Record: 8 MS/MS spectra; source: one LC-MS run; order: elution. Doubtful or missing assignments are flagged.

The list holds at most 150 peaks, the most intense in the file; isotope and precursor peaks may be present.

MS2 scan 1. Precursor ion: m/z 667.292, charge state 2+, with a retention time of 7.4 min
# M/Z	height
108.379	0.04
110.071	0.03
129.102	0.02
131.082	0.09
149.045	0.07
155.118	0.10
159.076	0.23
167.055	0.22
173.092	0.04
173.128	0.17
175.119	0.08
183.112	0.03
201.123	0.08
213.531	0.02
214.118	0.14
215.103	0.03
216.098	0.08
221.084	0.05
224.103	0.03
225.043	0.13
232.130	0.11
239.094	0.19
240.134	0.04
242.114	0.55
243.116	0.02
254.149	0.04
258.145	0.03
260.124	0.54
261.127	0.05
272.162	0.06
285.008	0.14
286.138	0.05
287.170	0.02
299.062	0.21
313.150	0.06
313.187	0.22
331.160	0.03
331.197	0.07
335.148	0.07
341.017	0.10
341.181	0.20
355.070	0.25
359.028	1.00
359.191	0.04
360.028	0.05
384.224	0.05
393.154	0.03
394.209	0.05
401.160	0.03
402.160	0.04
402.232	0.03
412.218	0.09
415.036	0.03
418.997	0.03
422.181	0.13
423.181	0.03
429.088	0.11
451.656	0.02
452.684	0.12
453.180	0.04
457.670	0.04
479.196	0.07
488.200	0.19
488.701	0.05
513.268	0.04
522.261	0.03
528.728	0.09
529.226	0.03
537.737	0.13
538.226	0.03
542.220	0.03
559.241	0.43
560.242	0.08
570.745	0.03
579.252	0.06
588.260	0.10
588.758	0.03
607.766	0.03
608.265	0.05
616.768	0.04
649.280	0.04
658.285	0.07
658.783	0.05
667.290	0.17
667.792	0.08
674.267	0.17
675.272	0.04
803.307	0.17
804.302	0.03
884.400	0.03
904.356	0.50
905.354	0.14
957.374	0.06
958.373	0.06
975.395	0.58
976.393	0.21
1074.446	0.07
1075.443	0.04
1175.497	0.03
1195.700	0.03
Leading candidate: TGTVATEDHSC[+57.0215]R
Match probability: 0.99
Modified residues: carbamidomethylation on C11
Formula: C51H84N18O22S
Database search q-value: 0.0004
From protein: Alpha-2-antiplasmin-like (LOC106603572, A0A1S3RM62)
Position in protein: 22-33
Order not shown by the fragments: none
Ions assigned:
175.119 → y1
335.148 → y2
422.181 → y3
559.241 → y4
674.267 → y5
803.307 → y6
402.160 → y6^2
904.356 → y7
452.684 → y7^2
975.395 → y8
488.200 → y8^2
537.737 → y9^2
1175.497 → y10
588.260 → y10^2
616.768 → y11^2
159.076 → b2
260.124 → b3
359.191 → b4
542.220 → y4-NH3
393.154 → y6-H2O^2
957.374 → y8-H2O
958.373 → y8-NH3
479.196 → y8-H2O^2
528.728 → y9-H2O^2
579.252 → y10-H2O^2
607.766 → y11-H2O^2
242.114 → b3-H2O
341.181 → b4-H2O
412.218 → b5-H2O
513.268 → b6-H2O
131.082 → a2
232.130 → a3
331.197 → a4
658.285 → precursor-H2O^2
667.290 → precursor^2
173.092 → AT internal
173.128 → TV-CO internal
183.112 → TV-H2O internal
201.123 → TV internal
240.134 → GTV-H2O internal
254.149 → TVA-H2O internal
258.145 → GTV internal
272.162 → TVA internal
110.071 → imm. H
243.116 → b3-H2O+i
261.127 → b3+i
423.181 → y3+i
488.701 → y8^2+i
529.226 → y9-H2O^2+i
560.242 → y4+i
588.758 → y10^2+i
658.783 → precursor-H2O^2+i
667.792 → precursor^2+i
675.272 → y5+i
905.354 → y7+i
976.393 → y8+i

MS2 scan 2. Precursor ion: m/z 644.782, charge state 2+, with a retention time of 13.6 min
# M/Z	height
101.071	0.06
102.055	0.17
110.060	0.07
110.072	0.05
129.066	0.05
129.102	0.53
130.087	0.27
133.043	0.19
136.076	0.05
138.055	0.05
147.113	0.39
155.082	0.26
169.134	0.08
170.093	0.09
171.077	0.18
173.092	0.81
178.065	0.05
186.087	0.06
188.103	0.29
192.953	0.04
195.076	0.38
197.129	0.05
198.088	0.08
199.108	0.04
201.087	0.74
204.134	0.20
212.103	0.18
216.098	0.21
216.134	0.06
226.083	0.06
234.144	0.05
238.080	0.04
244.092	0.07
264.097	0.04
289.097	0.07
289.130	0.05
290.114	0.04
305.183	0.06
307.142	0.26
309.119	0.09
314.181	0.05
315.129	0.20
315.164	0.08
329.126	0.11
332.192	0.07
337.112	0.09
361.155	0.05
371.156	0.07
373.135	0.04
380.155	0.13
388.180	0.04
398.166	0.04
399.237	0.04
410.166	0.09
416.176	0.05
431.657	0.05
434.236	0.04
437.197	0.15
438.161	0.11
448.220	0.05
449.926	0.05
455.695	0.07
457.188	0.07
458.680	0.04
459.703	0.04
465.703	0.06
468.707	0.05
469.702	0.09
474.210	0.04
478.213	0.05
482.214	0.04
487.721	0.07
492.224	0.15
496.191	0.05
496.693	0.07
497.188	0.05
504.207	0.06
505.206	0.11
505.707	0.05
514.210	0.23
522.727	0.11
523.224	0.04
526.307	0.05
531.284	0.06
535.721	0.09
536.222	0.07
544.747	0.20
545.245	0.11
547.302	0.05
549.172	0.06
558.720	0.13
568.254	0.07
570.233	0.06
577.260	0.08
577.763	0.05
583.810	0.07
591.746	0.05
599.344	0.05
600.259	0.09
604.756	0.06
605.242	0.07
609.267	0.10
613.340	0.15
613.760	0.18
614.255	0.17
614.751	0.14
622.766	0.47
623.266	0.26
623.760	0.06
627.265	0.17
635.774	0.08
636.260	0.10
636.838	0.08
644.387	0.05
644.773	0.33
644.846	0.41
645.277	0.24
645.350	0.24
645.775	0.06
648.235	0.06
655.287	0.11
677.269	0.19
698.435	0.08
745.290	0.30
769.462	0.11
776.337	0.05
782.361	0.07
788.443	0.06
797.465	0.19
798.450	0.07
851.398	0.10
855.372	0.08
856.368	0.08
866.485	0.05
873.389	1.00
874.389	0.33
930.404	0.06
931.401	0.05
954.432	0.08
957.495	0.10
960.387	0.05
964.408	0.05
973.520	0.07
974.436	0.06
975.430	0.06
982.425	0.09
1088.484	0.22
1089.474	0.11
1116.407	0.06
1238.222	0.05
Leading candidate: unidentified

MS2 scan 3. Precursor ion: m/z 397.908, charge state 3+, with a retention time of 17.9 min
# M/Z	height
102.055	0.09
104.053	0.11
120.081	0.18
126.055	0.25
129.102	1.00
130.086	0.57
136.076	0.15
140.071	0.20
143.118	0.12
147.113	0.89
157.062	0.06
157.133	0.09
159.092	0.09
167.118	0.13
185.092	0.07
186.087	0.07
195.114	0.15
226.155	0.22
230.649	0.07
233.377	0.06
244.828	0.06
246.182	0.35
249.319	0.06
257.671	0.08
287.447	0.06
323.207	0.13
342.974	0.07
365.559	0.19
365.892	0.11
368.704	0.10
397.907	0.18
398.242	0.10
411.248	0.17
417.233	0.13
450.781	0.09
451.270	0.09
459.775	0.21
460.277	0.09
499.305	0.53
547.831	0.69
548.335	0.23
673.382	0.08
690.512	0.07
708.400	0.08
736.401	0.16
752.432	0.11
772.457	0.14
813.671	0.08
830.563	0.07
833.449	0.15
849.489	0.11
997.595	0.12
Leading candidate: PPPKVENAIVK
Match probability: 0.99
Modified residues: none
Formula: C55H94N14O15
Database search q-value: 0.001
Order not shown by the fragments: E6-A8
Ions assigned:
147.113 → y1
246.182 → y2
673.382 → y6
772.457 → y7
450.781 → y8^2
997.595 → y9
499.305 → y9^2
547.831 → y10^2
365.559 → y10^3
195.114 → b2
833.449 → b8
417.233 → b8^2
129.102 → y1-H2O
130.086 → y1-NH3
167.118 → a2
397.907 → precursor^3
186.087 → NA internal
226.155 → PK internal
323.207 → PPK internal
398.242 → NAIV internal
102.055 → imm. E
365.892 → y10^3+i
548.335 → y10^2+i

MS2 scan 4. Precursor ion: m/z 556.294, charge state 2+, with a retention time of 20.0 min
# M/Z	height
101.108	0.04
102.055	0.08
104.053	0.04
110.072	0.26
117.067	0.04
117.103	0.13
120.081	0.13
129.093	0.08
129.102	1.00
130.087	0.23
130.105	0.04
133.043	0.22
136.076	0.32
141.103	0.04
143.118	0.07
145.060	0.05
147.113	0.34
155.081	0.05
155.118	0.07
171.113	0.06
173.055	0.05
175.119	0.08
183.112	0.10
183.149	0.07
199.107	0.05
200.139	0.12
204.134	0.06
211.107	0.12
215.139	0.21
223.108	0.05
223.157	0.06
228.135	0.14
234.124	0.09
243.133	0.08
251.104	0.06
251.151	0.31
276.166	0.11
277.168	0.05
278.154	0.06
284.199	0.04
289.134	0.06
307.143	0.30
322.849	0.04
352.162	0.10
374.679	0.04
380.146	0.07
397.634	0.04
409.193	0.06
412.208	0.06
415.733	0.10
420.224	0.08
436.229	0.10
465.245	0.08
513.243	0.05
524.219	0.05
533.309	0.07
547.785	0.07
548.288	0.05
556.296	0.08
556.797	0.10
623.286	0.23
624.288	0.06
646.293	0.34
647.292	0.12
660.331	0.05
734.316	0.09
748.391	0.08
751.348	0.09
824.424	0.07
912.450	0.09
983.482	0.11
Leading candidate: KASYELLC[+57.0215]K
Match probability: 0.99
Modified residues: carbamidomethylation on C8
Formula: C49H82N12O15S
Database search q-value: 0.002
Order not shown by the fragments: S3-E5
Ions assigned:
147.113 → y1
307.143 → y2
420.224 → y3
533.309 → y4
912.450 → y7
983.482 → y8
200.139 → b2
129.102 → y1-H2O
130.087 → y1-NH3
289.134 → y2-H2O
183.112 → b2-NH3
101.108 → a1
547.785 → precursor-NH3^2
556.296 → precursor^2
380.146 → SYE internal
102.055 → imm. E
133.043 → imm. C(cam)
136.076 → imm. Y
130.105 → y1-H2O+i
548.288 → precursor-NH3^2+i
556.797 → precursor^2+i

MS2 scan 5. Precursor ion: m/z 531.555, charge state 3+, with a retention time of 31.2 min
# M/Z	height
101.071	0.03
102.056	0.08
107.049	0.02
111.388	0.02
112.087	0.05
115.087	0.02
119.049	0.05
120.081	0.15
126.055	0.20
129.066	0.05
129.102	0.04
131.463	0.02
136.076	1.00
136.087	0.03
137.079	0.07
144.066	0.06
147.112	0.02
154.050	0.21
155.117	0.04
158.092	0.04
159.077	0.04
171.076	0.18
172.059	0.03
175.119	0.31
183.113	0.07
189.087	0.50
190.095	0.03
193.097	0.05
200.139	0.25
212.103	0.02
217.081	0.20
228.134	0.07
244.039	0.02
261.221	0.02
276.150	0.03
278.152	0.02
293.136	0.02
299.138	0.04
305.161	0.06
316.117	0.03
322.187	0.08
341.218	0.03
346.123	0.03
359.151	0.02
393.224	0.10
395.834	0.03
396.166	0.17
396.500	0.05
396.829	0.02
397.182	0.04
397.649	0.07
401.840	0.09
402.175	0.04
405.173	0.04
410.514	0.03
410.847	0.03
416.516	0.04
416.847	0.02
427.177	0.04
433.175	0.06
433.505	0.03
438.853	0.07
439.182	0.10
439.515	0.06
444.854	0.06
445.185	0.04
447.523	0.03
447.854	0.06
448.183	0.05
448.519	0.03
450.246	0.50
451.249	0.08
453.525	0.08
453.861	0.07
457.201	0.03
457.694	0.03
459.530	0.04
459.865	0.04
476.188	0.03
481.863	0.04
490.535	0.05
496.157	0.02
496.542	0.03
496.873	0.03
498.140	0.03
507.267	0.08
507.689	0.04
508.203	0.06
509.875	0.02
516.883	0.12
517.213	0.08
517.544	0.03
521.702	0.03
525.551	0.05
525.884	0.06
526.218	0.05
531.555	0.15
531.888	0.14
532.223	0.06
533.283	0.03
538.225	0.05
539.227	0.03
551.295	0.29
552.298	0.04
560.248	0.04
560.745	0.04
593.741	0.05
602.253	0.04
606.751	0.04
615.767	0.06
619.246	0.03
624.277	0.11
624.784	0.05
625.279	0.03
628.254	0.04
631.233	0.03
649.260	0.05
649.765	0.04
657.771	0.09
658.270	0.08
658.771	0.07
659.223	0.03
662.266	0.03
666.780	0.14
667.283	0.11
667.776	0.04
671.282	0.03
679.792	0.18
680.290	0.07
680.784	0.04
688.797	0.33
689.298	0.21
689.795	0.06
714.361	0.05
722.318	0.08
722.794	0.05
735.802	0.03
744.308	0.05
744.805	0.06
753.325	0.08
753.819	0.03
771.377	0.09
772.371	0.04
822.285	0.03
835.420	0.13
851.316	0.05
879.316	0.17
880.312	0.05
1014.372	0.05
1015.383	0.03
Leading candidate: no confident match

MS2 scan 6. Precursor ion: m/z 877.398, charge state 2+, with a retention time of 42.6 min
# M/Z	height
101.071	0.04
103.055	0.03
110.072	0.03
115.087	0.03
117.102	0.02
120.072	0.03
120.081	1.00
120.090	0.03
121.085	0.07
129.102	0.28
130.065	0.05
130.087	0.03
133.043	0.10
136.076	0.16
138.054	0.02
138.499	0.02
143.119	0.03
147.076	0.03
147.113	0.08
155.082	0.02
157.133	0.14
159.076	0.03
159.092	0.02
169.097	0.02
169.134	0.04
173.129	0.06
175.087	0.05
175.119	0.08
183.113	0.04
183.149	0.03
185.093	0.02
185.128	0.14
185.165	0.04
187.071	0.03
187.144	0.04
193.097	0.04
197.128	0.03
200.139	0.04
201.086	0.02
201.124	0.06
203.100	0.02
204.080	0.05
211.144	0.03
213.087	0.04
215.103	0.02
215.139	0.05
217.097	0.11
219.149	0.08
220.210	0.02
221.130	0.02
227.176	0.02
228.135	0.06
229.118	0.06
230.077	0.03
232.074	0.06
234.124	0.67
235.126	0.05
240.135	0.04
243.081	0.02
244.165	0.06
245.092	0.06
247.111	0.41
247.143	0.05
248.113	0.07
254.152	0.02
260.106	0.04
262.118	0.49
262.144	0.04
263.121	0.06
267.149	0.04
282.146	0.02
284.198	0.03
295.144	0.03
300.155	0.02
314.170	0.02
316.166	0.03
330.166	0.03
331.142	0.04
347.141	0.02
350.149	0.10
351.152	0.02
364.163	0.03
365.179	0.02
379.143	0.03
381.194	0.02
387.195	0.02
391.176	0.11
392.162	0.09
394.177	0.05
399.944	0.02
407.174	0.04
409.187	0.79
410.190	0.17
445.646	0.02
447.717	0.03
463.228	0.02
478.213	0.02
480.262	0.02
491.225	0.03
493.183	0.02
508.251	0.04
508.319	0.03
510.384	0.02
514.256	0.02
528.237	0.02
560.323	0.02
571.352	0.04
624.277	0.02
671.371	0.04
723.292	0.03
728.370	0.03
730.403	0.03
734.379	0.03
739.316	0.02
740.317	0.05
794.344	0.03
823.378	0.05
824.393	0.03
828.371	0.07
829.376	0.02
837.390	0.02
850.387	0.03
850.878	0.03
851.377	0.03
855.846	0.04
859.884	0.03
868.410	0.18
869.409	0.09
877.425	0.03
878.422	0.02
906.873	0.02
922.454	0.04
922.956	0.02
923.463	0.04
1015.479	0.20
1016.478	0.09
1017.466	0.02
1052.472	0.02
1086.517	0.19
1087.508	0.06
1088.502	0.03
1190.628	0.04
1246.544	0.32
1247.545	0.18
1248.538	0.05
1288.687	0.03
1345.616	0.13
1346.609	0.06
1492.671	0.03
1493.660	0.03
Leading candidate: NFFVC[+57.0215]AFKPD[-18.0106]GGC[+57.0215]PR
Match probability: 0.70
Lower-ranked matches: other, 0.30
Ions assigned:
175.119 → y1
740.317 → y7
868.410 → y8
1015.479 → y9
1086.517 → y10
1246.544 → y11
1345.616 → y12
1492.671 → y13
262.118 → b2
409.187 → b3
508.251 → b4
739.316 → b6
723.292 → y7-NH3
851.377 → y8-NH3
245.092 → b2-NH3
391.176 → b3-H2O
392.162 → b3-NH3
491.225 → b4-NH3
234.124 → a2
381.194 → a3
480.262 → a4
204.080 → C[+57.0215]A-CO internal
219.149 → FV-CO internal
232.074 → C[+57.0215]A internal
247.143 → FV internal
260.106 → VC[+57.0215] internal
267.149 → FF-CO internal
295.144 → FF internal
331.142 → VC[+57.0215]A internal
379.143 → C[+57.0215]AF internal
407.174 → FVC[+57.0215] internal
478.213 → FVC[+57.0215]A internal
120.081 → imm. F
133.043 → imm. C(cam)
121.085 → imm. F+i
235.126 → a2+i
263.121 → b2+i
410.190 → b3+i
869.409 → y8+i
1016.478 → y9+i
1247.545 → y11+i
1248.538 → y11+2i
1346.609 → y12+i

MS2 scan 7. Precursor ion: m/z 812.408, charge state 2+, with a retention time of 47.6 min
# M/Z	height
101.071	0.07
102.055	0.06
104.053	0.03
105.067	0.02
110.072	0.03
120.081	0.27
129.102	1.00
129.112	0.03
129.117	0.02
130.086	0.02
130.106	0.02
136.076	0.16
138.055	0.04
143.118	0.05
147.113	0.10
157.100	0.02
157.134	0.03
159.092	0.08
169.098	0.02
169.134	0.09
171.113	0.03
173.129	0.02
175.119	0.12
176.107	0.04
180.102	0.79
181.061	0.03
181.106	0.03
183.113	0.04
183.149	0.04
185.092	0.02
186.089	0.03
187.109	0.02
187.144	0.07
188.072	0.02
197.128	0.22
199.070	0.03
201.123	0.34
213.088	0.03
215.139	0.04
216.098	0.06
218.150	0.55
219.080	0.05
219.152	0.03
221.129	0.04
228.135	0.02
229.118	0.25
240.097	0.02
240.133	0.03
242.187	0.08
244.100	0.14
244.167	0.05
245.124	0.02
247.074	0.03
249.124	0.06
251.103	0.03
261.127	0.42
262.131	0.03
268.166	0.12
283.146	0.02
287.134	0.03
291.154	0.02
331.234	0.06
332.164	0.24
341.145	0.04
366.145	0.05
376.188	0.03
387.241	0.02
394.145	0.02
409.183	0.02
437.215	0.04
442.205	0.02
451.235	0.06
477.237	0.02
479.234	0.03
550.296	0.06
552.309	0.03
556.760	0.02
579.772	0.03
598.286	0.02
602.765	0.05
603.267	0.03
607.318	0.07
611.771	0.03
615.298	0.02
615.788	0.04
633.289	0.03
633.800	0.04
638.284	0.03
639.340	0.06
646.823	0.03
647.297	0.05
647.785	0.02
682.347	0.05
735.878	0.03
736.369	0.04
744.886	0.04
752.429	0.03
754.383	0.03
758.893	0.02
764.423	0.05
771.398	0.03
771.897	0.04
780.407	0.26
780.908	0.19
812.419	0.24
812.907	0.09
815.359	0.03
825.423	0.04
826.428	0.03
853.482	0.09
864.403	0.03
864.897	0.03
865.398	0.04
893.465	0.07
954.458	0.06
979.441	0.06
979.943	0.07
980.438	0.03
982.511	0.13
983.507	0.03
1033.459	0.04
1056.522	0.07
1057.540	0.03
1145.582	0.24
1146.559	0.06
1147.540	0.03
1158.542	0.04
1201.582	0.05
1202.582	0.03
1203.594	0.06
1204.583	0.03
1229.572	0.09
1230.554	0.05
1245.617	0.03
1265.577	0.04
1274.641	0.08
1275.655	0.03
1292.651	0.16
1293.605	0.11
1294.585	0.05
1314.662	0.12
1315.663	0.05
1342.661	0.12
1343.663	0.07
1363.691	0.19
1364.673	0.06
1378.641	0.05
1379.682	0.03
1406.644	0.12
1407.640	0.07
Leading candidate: unknown

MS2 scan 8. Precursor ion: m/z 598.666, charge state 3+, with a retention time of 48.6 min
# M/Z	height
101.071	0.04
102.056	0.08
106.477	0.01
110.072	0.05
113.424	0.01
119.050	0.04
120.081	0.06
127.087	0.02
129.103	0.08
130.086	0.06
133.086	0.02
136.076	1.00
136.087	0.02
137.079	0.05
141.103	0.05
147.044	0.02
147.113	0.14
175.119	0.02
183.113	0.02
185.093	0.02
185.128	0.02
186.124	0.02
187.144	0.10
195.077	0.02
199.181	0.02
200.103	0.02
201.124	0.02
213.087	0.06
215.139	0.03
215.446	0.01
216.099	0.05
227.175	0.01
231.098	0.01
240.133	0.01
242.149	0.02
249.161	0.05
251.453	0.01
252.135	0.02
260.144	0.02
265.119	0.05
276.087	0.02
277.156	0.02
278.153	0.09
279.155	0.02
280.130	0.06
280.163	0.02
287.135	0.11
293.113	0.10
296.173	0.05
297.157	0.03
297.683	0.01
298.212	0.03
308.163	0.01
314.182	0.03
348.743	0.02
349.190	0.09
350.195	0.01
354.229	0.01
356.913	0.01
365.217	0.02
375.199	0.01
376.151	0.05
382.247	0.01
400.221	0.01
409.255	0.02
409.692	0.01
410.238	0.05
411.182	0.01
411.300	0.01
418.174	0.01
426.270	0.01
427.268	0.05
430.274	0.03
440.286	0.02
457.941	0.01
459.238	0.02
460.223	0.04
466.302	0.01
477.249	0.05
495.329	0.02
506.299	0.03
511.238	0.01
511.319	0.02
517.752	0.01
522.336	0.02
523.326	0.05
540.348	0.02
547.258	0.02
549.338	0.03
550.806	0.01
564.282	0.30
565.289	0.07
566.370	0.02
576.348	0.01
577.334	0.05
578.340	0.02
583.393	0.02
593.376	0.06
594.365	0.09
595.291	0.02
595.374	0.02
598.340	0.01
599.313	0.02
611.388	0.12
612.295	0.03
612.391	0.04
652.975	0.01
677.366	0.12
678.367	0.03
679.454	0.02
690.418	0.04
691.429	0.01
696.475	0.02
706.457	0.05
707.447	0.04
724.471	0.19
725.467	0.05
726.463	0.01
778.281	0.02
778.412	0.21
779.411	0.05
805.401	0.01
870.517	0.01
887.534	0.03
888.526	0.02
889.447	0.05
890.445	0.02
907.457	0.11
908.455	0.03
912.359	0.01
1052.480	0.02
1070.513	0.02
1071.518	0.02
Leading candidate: QK[+57.0215]LLALYETISQAMK
Match probability: 0.55
Lower-ranked matches: [+57.0215]-QKLLALYETISQAMK, 0.15; other, 0.30
The peaks do not settle the modification site.
Ions assigned under the best match:
147.113 → y1
278.153 → y2
349.190 → y3
477.249 → y4
564.282 → y5
677.366 → y6
778.412 → y7
907.457 → y8
1070.513 → y9
314.182 → b2
427.268 → b3
540.348 → b4
611.388 → b5
724.471 → b6
887.534 → b7
129.103 → y1-H2O
130.086 → y1-NH3
260.144 → y2-H2O
459.238 → y4-H2O
460.223 → y4-NH3
547.258 → y5-NH3
889.447 → y8-H2O
296.173 → b2-H2O
297.157 → b2-NH3
409.255 → b3-H2O
410.238 → b3-NH3
522.336 → b4-H2O
523.326 → b4-NH3
593.376 → b5-H2O
594.365 → b5-NH3
297.683 → b5-NH3^2
706.457 → b6-H2O
707.447 → b6-NH3
354.229 → b6-NH3^2
870.517 → b7-NH3
550.806 → b9-NH3^2
101.071 → a1
583.393 → a5
696.475 → a6
183.113 → IS-H2O internal
185.128 → LA internal
187.144 → TI-CO internal
199.181 → LL-CO internal
200.103 → QA internal
201.124 → IS internal
213.087 → ET-H2O internal
215.139 → TI internal
216.099 → SQ internal
227.175 → LL internal
231.098 → ET internal
249.161 → LY-CO internal
265.119 → YE-CO internal
277.156 → LY internal
287.135 → SQA internal
293.113 → YE internal
298.212 → LLA internal
400.221 → ISQA internal
418.174 → SQAM internal
102.056 → imm. E
136.076 → imm. Y
137.079 → imm. Y+i
279.155 → y2+i
350.195 → y3+i
565.289 → y5+i
595.374 → b5-NH3+i
612.391 → b5+i
678.367 → y6+i
779.411 → y7+i
890.445 → y8-H2O+i
908.455 → y8+i
1071.518 → y9+i

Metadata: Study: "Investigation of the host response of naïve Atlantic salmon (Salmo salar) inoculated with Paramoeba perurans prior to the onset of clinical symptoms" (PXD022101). Sampled organism(s): Salmo salar. Recorded for this sample: material: blood serum. Protease used: trypsin. The spectra come from Q Exactive, and fragmentation was by HCD.